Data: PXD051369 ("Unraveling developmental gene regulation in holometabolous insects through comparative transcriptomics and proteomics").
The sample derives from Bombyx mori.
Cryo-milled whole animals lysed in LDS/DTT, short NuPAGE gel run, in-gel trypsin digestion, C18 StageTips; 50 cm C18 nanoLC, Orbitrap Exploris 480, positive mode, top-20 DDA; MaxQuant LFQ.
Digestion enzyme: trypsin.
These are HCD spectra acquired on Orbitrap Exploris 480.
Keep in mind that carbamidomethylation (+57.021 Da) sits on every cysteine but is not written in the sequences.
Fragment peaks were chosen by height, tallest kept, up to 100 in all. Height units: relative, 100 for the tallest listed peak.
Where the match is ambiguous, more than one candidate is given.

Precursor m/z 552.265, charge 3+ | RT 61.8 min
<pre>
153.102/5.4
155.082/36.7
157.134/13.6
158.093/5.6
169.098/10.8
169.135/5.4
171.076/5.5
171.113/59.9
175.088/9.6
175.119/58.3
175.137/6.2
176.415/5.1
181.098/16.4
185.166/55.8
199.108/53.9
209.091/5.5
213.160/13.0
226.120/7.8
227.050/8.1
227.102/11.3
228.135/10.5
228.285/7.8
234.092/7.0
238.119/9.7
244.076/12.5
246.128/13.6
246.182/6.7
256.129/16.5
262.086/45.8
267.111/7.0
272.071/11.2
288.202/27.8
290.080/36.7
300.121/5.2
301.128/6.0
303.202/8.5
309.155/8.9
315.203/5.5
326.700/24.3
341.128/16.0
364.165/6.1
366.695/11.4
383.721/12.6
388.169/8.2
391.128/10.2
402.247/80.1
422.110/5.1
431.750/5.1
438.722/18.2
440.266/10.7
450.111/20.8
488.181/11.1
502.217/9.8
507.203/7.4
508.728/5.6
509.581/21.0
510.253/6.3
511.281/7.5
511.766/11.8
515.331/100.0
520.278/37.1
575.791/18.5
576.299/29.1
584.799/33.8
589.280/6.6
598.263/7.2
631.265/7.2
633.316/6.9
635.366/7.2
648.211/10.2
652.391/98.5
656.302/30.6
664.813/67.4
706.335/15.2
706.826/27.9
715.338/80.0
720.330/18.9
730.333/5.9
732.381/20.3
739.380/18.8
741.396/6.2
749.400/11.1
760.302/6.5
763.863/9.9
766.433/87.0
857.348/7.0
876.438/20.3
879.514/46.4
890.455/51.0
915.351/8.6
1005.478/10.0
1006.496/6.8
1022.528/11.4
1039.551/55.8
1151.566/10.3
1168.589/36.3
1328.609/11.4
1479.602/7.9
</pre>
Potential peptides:
1) AGPTCECLNHLNLR (99%)
Formula: C67H111N23O22S2 | Calculated mass: 1653.7715 Da | Explained intensity: 72% | Bond coverage: 12 of 13 | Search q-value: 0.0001 | Precursor neutral mass: 1653.773 Da | Order taken from the database: A1-G2
Fragment ions:
m/z 515.33: y4
m/z 652.39: y5
m/z 766.43: y6
m/z 402.25: y3
m/z 715.34: y11^2
m/z 664.81: y10^2
m/z 171.11: internal PT-CO
m/z 175.12: y1
m/z 1039.55: y8
m/z 199.11: internal PT
m/z 879.51: y7
m/z 262.09: internal TC
m/z 520.28: y8^2
m/z 155.08: internal GP
m/z 290.08: internal CE
m/z 1168.59: y9
m/z 584.80: y9^2
m/z 656.30: y10-NH3^2
m/z 706.83: y11-NH3^2
m/z 288.20: y2
m/z 326.70: y5^2
m/z 509.58: y12^3
m/z 450.11: internal CEC
m/z 575.79: y9-H2O^2
m/z 256.13: internal GPT
m/z 181.10: internal PT-H2O
m/z 706.34: y11-H2O^2
m/z 383.72: y6^2
m/z 244.08: internal TC-H2O
m/z 511.77: y8-NH3^2
m/z 1328.61: y10
m/z 1022.53: y8-NH3
m/z 272.07: internal CE-H2O
m/z 749.40: y6-NH3
m/z 488.18: internal PTCE
m/z 440.27: y7^2
m/z 228.14: internal LN
m/z 1151.57: y9-NH3
m/z 391.13: internal TCE
m/z 648.21: internal PTCEC
m/z 763.86: y12^2
m/z 238.12: internal GPT-H2O
m/z 309.16: b4-H2O
m/z 226.12: b3
m/z 635.37: y5-NH3
m/z 234.09: internal TC-CO
m/z 158.09: y1-NH3
m/z 431.75: y7-NH3^2